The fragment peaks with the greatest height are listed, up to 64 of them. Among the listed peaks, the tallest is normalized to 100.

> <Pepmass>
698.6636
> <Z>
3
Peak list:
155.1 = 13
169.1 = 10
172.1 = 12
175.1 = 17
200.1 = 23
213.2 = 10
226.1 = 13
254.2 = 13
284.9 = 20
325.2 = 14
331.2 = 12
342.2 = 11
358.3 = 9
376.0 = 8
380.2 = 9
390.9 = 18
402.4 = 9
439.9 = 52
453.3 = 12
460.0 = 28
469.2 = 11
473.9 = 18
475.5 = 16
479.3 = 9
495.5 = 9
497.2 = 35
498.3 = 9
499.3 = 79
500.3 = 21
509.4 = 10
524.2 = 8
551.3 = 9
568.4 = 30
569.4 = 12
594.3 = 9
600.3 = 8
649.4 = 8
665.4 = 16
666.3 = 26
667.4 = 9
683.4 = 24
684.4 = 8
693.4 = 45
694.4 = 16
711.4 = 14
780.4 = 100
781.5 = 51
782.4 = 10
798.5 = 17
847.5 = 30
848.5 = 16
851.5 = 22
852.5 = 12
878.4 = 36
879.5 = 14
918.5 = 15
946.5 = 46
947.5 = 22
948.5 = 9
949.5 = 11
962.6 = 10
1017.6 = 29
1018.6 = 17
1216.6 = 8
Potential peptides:
- GSGTGHPVPGVAQAPDS(ph)PAGVR (99%)
Mods: phosphorylation on S17
Chemical formula: C85H137N28O32P
Calculated mass: 2092.9691 Da
Precursor error: -0.1 ppm
Share of listed intensity explained: 66%
Backbone bonds with an ion: 12 of 21
Protein match: Beta-1-syntrophin (Sntb1, Q99L88)
Organism: Mus musculus
Precursor neutral mass: 2092.969 Da
Peak annotations: 780.4 y(8)-H3PO4 | 499.3 y(5) | 439.9 y(8)²⁺ | 946.5 b(11) | 693.4 b(8) | 878.4 y(8) | 497.2 b(6) | 568.4 y(6)-H3PO4 | 1017.6 b(12) | 666.3 y(6) | 683.4 y(7)-H3PO4 | 851.5 y(9)-H3PO4 | 947.5 b(11) iso1 | 500.3 y(5) iso1 | 284.9 y(6)-H3PO4²⁺ | 473.9 b(11)²⁺ | 175.1 y(1) | 798.5 b(17)²⁺ | 1018.6 b(12) iso1 | 694.4 b(8) iso1 | 879.5 y(8) iso1 | 331.2 y(3) | 852.5 y(9)-H3PO4 iso1 | 569.4 y(6)-H3PO4 iso1 | 342.2 b(5)-H2O or y(7)-H3PO4²⁺ | 949.5 y(9) | 469.2 a(6) | 509.4 b(12)²⁺ | 667.4 y(6) iso1 | 479.3 b(6)-H2O | 498.3 b(6) iso1 | 402.4 y(4) | 594.3 b(7) | 684.4 y(7)-H3PO4 iso1 | 1216.6 b(14)

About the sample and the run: organism=Mus musculus. MS/MS acquired on Orbitrap Fusion Lumos. Low-resolution MS/MS; allow 0.5 m/z on fragment masses.